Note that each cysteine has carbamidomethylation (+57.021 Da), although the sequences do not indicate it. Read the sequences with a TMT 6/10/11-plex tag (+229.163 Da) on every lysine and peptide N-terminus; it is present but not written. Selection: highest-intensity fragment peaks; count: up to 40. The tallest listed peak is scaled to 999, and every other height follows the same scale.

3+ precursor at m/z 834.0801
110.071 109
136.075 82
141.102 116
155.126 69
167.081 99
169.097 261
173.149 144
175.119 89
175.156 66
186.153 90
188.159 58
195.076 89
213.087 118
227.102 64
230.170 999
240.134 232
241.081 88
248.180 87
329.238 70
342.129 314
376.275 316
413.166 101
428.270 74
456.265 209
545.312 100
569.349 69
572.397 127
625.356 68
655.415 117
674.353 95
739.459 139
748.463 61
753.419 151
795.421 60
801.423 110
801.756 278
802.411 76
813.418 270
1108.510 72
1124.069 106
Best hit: PEIEDVGS[Phospho]DEEEEKK - 80%
Observed mass: 2499.218 Da
Interpreted peaks:
ion	m/z
intact tag	230.17
y1	376.28
a2	428.27
b2	456.27
b3	569.35
y6++	625.36
y7-NH3++	674.35
precursor-H3PO4+++	801.42
precursor-H3PO4+++ M+1	801.76
b5	813.42

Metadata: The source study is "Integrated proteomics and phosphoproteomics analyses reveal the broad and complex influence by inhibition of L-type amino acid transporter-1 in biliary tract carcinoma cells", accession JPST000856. Organism: Homo sapiens. Recorded for this sample: strain: HuCCT1; material: biliary tract cancer cells; extract: IMAC phosphopeptide enrichment. The digestion used trypsin. Which instrument? Q Exactive.